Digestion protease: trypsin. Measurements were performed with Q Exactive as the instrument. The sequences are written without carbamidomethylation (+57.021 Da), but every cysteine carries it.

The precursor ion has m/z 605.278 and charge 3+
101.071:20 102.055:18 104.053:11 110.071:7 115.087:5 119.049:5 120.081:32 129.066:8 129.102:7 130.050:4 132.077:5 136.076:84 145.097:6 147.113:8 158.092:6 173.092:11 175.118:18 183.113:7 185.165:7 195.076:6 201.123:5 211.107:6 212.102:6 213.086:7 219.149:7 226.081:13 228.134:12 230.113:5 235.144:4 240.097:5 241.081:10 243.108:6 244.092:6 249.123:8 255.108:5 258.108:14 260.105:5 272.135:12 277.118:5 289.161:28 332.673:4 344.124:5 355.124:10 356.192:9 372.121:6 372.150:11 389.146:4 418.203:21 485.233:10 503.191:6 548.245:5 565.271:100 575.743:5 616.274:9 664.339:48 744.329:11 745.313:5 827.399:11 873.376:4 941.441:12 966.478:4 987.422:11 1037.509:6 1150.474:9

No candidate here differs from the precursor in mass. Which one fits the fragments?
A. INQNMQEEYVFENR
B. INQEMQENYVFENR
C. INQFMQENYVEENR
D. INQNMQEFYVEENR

B, which is INQEMQENYVFENR.

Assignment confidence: 99%
Explained peaks:
imm Q	101.071
imm E	102.055
imm M	104.053
imm F	120.081
imm Y	136.076
y1-NH3	158.092
y1	175.118
b2-NH3	211.107
int. EN-H2O	226.081
b2	228.134
int. QE-CO	230.113
int. QE-H2O	240.097
int. NQ	243.108
int. EN	244.092
int. FE-CO	249.123
int. QE	258.108
int. MQ	260.105
y2-NH3	272.135
int. FE	277.118
y2	289.161
y5++	332.673
b3	356.192
int. NQE	372.150
int. QEM	389.146
y3	418.203
b4	485.233
int. NQEM	503.191
y4-NH3	548.245
y4	565.271
b5	616.274
y5	664.339
b6	744.329
y6	827.399
b7	873.376
y7	941.441
b8	987.422
b9	1150.474